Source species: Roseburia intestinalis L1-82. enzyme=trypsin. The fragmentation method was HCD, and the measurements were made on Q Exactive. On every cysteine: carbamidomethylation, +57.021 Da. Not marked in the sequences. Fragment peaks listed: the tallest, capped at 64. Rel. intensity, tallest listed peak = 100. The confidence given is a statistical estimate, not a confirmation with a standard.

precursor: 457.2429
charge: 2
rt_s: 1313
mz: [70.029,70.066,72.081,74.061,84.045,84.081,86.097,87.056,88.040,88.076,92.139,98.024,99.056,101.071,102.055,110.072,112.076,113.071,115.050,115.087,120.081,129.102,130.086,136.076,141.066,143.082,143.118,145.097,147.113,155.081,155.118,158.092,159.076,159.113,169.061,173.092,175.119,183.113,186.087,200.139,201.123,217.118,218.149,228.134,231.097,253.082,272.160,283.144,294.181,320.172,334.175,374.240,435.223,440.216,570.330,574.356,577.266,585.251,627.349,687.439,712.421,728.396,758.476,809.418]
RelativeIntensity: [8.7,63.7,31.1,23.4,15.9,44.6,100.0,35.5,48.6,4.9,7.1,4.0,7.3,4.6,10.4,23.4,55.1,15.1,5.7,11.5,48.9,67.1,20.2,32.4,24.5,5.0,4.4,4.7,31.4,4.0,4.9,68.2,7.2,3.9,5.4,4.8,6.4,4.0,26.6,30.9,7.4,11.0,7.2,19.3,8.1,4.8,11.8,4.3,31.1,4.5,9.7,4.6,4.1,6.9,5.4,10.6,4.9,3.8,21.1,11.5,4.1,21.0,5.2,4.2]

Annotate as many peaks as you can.
m/z 74.061: immonium T
m/z 84.081: immonium K-NH3
m/z 86.097: immonium L/I
m/z 87.056: a1+
m/z 120.081: immonium F
m/z 129.102: y1-H2O+
m/z 130.086: y1-NH3+
m/z 136.076: immonium Y
m/z 147.113: y1+
m/z 158.092: a2+
m/z 169.061: b2-NH3+
m/z 186.087: b2+
m/z 272.160: internal TGL
m/z 294.181: y2+
m/z 334.175: internal GLY
m/z 435.223: internal TGLY
m/z 440.216: b5-NH3+
m/z 570.330: y4+
m/z 627.349: y5+
m/z 728.396: y6+

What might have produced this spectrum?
{"NATGLYFK": "99%"}